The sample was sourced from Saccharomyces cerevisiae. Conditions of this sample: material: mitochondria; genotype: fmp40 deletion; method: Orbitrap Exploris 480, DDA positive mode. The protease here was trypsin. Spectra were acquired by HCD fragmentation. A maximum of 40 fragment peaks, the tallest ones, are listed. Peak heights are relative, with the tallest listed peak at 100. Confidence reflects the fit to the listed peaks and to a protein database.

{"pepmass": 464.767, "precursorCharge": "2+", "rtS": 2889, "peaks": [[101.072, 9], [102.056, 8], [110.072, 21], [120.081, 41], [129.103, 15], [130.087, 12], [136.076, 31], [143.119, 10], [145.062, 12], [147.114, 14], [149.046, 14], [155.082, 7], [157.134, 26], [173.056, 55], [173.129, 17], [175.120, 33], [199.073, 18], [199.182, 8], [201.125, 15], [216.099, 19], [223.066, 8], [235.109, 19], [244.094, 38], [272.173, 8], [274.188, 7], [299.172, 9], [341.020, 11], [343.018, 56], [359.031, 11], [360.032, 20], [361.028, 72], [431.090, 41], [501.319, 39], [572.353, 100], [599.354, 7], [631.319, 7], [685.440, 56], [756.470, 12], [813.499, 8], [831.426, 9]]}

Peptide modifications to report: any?
Yes, record deamidation on N1.

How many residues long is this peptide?
9 residues in total.

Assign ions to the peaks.
175.120: y1 +R, 274.188: y2 +V, 501.319: y4 +NL, 572.353: y5 +A, 685.440: y6 +L, 756.470: y7 +A, 813.499: y8 +G, 173.056: b2 +N[Deamidated]G, 244.094: b3 +A, 145.062: a2, 216.099: a3, 299.172: int. LAN

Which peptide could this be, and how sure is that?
{"N[Deamidated]GALANLVR": "confident"}

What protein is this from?
Pentamidine resistance factor, mitochondrial (PNT1, P38969), residues 142 to 150.

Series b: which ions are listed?
b2 and b3.